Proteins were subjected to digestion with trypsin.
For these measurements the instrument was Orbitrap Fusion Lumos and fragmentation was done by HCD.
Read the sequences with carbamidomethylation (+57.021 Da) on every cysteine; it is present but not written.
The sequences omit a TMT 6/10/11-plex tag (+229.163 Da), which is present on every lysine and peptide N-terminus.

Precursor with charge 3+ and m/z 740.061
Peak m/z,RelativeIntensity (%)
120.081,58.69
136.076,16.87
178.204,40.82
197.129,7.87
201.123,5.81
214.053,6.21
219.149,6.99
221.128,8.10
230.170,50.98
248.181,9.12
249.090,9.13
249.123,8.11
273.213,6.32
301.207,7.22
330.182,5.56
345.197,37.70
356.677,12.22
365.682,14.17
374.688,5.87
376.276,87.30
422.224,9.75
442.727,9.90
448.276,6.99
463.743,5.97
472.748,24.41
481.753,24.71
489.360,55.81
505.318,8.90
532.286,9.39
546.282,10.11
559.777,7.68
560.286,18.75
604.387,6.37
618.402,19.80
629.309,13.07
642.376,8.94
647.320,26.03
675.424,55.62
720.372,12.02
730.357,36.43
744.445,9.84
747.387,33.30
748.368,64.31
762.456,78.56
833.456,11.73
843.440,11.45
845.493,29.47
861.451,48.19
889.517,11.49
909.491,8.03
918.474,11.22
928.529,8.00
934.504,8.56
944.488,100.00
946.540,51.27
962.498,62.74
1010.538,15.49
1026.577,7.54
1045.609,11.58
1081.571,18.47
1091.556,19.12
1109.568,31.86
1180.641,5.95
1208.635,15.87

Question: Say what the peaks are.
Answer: y1 +K at 376.276, y2 +L at 489.360, y3 +E at 618.402, y4 +G at 675.424, y5 +S at 762.456, y6 +M[Oxidation] at 909.491, y7 +T at 1010.538, b1 +N[Deamidated] at 345.197, b3 +TN at 560.286, b4 +S at 647.320, b5 +T at 748.368, b6 +L at 861.451, b7 +T at 962.498, b8 +F at 1109.568, b9 +V at 1208.635, y5-H2O at 744.445, y6-CH4SO at 845.493, y7-CH4SO at 946.540, y8-CH4SO at 1045.609, b4-H2O at 629.309, b5-H2O at 730.357, b6-H2O at 843.440, b7-H2O at 944.488, b8-H2O at 1091.556, a5 at 720.372, a6 at 833.456, a7 at 934.504, a8 at 1081.571, a9 at 1180.641, internal-VT at 201.123, internal-TF-CO at 221.128, internal-TM[Oxidation] at 249.090, internal-TF at 249.123, F immonium at 120.081, cleaved tag at 230.170

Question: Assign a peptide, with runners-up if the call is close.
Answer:
- N[Deamidated]TNSTLTFVTM[Oxidation]SGELK 98%

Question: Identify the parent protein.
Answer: Phenazine biosynthesis-like domain-containing protein 2 (Pbld2, Q9CXN7), residues 96 to 111.

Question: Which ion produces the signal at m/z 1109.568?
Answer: Identity of m/z 1109.568: b8 - the first 8 residues (NTNSTLTF), charge 1+.

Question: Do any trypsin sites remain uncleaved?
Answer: No missed sites.